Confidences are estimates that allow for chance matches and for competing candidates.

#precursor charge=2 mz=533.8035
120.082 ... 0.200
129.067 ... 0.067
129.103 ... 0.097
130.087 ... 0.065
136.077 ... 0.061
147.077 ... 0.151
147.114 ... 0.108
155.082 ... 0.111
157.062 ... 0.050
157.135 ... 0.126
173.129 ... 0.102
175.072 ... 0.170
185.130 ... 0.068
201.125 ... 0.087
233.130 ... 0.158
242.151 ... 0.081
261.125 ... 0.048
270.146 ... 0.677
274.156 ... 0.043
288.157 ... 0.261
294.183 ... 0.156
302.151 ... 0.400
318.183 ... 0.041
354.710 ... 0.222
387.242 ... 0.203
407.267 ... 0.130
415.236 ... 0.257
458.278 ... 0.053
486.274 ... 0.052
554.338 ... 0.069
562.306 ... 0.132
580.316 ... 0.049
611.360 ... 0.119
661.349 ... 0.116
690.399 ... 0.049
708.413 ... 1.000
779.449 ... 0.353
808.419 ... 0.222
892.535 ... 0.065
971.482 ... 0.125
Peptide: SSLAPGFLFK
Est. probability: 99%
Modified residues: none | Molecular formula: C52H79N11O13 | Theoretical neutral mass: 1065.5859 Da | Error: +6.1 ppm | Share of listed intensity explained: 80% | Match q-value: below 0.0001 | Measured neutral mass: 1065.592 Da
Annotation: imm(F) at 120.082 | y1-H2O at 129.103 | y1-NH3 at 130.087 | a2 at 147.077 | y1 at 147.114 | int. PG at 155.082 | b2-H2O at 157.062 | int. LA-CO at 157.135 | int. SL-CO at 173.129 | b2 at 175.072 | int. LA at 185.130 | int. SL at 201.125 | b3-H2O at 270.146 | b3 at 288.157 | y2 at 294.183 | int. PGF at 302.151 | int. GFL at 318.183 | y6 2+ at 354.710 | y3 at 407.267 | int. PGFL at 415.236 | y4 at 554.338 | int. PGFLF at 562.306 | y5 at 611.360 | y6 at 708.413 | y7 at 779.449 | y8 at 892.535

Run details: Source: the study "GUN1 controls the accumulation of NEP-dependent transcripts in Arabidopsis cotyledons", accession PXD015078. Sampled organism(s): Arabidopsis thaliana. Sample conditions: strain: Col-0; genotype: wild type; material: seedlings (cotyledons); treatment: lincomycin; time: 6 days after sowing; extract: soluble protein fraction. Digested with trypsin. Spectra from Q Exactive.